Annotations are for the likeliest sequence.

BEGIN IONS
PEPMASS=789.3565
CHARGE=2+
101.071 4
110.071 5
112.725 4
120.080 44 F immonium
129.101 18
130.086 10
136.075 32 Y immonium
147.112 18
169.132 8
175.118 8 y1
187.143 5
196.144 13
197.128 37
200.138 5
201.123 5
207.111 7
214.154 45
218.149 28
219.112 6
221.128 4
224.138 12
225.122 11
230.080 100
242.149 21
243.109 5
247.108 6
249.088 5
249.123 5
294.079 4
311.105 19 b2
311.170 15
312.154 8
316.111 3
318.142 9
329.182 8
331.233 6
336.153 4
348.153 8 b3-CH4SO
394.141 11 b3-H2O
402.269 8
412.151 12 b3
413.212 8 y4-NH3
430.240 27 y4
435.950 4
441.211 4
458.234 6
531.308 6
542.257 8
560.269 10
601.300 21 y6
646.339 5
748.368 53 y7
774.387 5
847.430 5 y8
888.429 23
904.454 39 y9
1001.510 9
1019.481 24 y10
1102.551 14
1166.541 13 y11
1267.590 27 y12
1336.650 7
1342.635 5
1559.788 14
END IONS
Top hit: YM[Oxidation]TFDGVFGNPASR
Reliability: secure
Alternatives: none close
Modified residues: oxidation on M2
Precursor error: +0.3 ppm
Explained intensity: 38%
Bonds covered: 9 of 13
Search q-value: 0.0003
Neutral mass: 1576.698 Da
Stretches of unproven order: Y1-M2, G9-N10, P11-S13

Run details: The protease here was trypsin. Instrument | Q Exactive. Processing: isotope clusters collapsed and converted to charge 1; other peaks left as measured.